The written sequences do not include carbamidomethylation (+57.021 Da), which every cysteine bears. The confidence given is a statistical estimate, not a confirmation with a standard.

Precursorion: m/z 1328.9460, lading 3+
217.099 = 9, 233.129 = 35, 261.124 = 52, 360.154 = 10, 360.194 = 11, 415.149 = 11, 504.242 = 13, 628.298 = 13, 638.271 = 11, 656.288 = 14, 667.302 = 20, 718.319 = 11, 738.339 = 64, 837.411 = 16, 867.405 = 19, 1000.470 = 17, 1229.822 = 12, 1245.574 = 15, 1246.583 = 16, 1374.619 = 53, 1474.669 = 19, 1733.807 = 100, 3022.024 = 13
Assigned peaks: y5 at 667.302, y6 at 738.339, y7 at 837.411, y8 at 1000.470, y11 at 1245.574, y12 at 1374.619, y15 at 1733.807, y15²⁺ at 867.405, b5 at 504.242, b2-H2O at 217.099, internal PY-CO at 233.129, internal PY at 261.124, internal PFD at 360.154, internal PYV at 360.194, internal PDSD at 415.149, internal PDSDQI at 656.288, y11 isotope at 1246.583
Call: FSATPFDLDFNLNNPDSDQIPYVESGTYVAYNNEK (possible)
Neutral mass: 3983.816 Da

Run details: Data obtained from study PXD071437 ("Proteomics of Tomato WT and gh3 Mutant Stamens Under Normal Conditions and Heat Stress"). The biological material was derived from Solanum lycopersicum. Proteomes of tomato Micro-Tom wild type and gh3 mutant stamens are compared. Stamens from 10 mm buds were sampled under normal conditions and after 5 days of heat stress. The design tests genotype and heat effects. Experimental condition: strain: Micro-Tom; material: stamens from 10 mm floral buds. Proteins were subjected to digestion with trypsin. Spectra were acquired on Q Exactive.